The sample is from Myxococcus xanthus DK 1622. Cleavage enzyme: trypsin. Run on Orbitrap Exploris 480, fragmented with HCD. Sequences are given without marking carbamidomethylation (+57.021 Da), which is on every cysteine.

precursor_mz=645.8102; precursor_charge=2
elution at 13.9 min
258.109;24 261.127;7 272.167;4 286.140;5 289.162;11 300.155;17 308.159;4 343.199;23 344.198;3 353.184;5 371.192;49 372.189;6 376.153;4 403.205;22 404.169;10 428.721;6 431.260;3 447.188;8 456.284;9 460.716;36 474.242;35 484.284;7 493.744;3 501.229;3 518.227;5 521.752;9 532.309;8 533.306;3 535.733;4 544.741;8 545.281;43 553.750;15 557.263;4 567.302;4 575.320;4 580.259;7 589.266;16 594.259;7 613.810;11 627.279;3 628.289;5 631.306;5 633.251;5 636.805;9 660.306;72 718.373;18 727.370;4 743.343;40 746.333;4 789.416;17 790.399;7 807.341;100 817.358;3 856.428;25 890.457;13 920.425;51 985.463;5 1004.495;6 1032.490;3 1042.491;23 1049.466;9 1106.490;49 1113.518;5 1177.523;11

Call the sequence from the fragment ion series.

Since the precursor at m/z 645.8102 has charge 2+, its neutral mass is 1289.606 Da.

From the C-terminus, the y series, with water plus one proton (19.018) as its origin:
y2 289.162: +270.144 = perhaps N + R (order unknown)
y3 403.205: +114.043 = N
y4 474.242: +71.037 = A
y5 545.281: +71.039 = A
y6 660.306: +115.025 = D
y7 807.341: +147.035 = M(+15.99)
y8 920.425: +113.084 = L/I
y9 1049.466: +129.041 = E
y10 1106.490: +57.024 = G
y11 1177.523: +71.033 = A
Beyond the last y ion, up to the whole peptide (MH+): 113.09 = L/I

Reading the b ions from the N-terminus, with a proton (1.007) as the start:
b? 371.192: +370.185 = an unread stretch
b? 631.306: +260.114 = perhaps L/I + M(+15.99), or P + Y (order unknown)
b? 746.333: +115.027 = D

Partial sequence: LAGELM(ox)DAAN<gap 270.144>. Mass does not tell L from I, so L stands for either.

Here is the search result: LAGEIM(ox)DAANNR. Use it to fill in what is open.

270.144 Da is NR, whose residues add up to 270.144.
Its calculated mass is 1289.603 Da, and the precursor gives 1289.606.

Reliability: almost certain
Fragment ions: 258.11: AGE internal; 261.13: IM(ox) internal; 289.16: y2; 300.16: GEI internal; 343.20: a4; 353.18: b4-H2O; 371.19: b4; 376.15: IM(ox)D internal; 403.21: y3; 404.17: y7²⁺; 447.19: GEIM(ox) internal; 460.72: y8²⁺; 474.24: y4; 521.75: y10-CH4SO²⁺; 544.74: y10-H2O²⁺; 545.28: y5; 553.75: y10²⁺; 580.26: y11-H2O²⁺; 589.27: y11²⁺; 613.81: precursor-CH4SO²⁺; 631.31: b6; 636.81: precursor-H2O²⁺; 660.31: y6; 743.34: y7-CH4SO; 746.33: b7; 807.34: y7; 856.43: y8-CH4SO; 920.43: y8; 985.46: y9-CH4SO; 1042.49: y10-CH4SO; 1049.47: y9; 1106.49: y10; 1177.52: y11
Further peaks fit a co-eluting peptide: GDLNTAANTNLGK (2+), giving 286.14: b3; 431.26: y4; 501.23: b5; 532.31: y5